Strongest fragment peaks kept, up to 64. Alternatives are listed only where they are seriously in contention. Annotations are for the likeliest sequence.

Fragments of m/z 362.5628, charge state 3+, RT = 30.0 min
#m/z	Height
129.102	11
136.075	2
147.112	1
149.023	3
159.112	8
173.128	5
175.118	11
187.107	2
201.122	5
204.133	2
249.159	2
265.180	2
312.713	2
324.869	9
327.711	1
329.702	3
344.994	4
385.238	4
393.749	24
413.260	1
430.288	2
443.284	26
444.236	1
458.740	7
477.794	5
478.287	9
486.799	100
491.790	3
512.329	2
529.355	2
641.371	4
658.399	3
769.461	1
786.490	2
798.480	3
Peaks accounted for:
159.112,SV-CO internal
173.128,a2
175.118,y1
187.107,SV internal
201.122,b2
265.180,y4++
324.869,y8+++
329.702,y5++
385.238,y6-NH3++
393.749,y6++
413.260,y3-NH3
430.288,y3
443.284,y7++
477.794,y8-H2O++
478.287,y8-NH3++
486.799,y8++
512.329,y4-NH3
529.355,y4
641.371,y5-NH3
658.399,y5
769.461,y6-NH3
786.490,y6
Possible sequences: {"ISVKEVVRR": "high, 99%"}
Modifications: none; Chemical formula: C47H88N16O13; Precursor mass error: -4.7 ppm; Source protein: Protein delta homolog 2 (DLK2, Q6UY11); Measured neutral mass: 1084.667 Da

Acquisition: The sample was prepared from Homo sapiens. For digestion, trypsin was used. Ions fragmented via HCD.